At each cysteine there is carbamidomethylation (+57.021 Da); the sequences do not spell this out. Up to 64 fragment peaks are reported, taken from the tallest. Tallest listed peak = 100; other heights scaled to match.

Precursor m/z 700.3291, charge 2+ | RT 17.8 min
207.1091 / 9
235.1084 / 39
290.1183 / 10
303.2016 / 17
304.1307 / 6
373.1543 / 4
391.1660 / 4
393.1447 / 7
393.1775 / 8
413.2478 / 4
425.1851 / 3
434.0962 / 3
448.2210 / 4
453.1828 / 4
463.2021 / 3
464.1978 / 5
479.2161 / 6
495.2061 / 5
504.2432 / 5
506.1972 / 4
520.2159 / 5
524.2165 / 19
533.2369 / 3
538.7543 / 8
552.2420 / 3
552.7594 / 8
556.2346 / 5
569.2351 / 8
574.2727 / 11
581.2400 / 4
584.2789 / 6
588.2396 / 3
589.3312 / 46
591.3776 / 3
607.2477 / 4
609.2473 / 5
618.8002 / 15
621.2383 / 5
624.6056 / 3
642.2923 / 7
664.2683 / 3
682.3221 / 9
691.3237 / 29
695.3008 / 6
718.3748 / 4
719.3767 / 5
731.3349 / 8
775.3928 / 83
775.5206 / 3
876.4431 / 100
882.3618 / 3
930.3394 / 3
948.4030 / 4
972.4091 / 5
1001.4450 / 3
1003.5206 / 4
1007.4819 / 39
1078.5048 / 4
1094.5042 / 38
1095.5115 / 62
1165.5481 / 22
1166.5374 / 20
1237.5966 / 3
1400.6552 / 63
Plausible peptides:
* YAASMTGESAQGVK (near certain, 99%)
Molecular formula: C58H94N16O22S
Precursor error: -0.9 ppm
Cleavages seen: 9 of 13
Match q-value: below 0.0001
Protein: Methyl-accepting chemotaxis protein (CCNA_02935, A0A0H3CDH1)
Organism: Caulobacter vibrioides
Neutral mass: 1398.644 Da
Peak identities:
207.1091 / 9 [a2]
235.1084 / 39 [b2]
290.1183 / 10 [internal ASM]
303.2016 / 17 [y3]
304.1307 / 6 [?]
373.1543 / 4 [?]
391.1660 / 4 [internal ASMT]
393.1447 / 7 [?]
393.1775 / 8 [b4]
413.2478 / 4 [y4-H2O]
425.1851 / 3 [?]
434.0962 / 3 [?]
448.2210 / 4 [?]
453.1828 / 4 [?]
463.2021 / 3 [?]
464.1978 / 5 [?]
479.2161 / 6 [?]
495.2061 / 5 [?]
504.2432 / 5 [y10++]
506.1972 / 4 [?]
520.2159 / 5 [?]
524.2165 / 19 [b5]
533.2369 / 3 [?]
538.7543 / 8 [y11-H2O++]
552.2420 / 3 [?]
552.7594 / 8 [?]
556.2346 / 5 [?]
569.2351 / 8 [?]
574.2727 / 11 [y12-H2O++]
581.2400 / 4 [?]
584.2789 / 6 [?]
588.2396 / 3 [?]
589.3312 / 46 [y6]
591.3776 / 3 [?]
607.2477 / 4 [b6-H2O]
609.2473 / 5 [?]
618.8002 / 15 [y13++]
621.2383 / 5 [?]
624.6056 / 3 [?]
642.2923 / 7 [?]
664.2683 / 3 [b7-H2O]
682.3221 / 9 [?]
691.3237 / 29 [precursor-H2O++]
695.3008 / 6 [?]
718.3748 / 4 [y7]
719.3767 / 5 [?]
731.3349 / 8 [?]
775.3928 / 83 [y8]
775.5206 / 3 [?]
876.4431 / 100 [y9]
882.3618 / 3 [?]
930.3394 / 3 [?]
948.4030 / 4 [?]
972.4091 / 5 [?]
1001.4450 / 3 [?]
1003.5206 / 4 [?]
1007.4819 / 39 [y10]
1078.5048 / 4 [?]
1094.5042 / 38 [y11]
1095.5115 / 62 [?]
1165.5481 / 22 [y12]
1166.5374 / 20 [?]
1237.5966 / 3 [?]
1400.6552 / 63 [?]

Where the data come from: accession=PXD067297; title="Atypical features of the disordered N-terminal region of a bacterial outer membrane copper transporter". The sample originates from Caulobacter vibrioides NA1000. Proteins were subjected to digestion with trypsin. Instrument used: timsTOF Pro.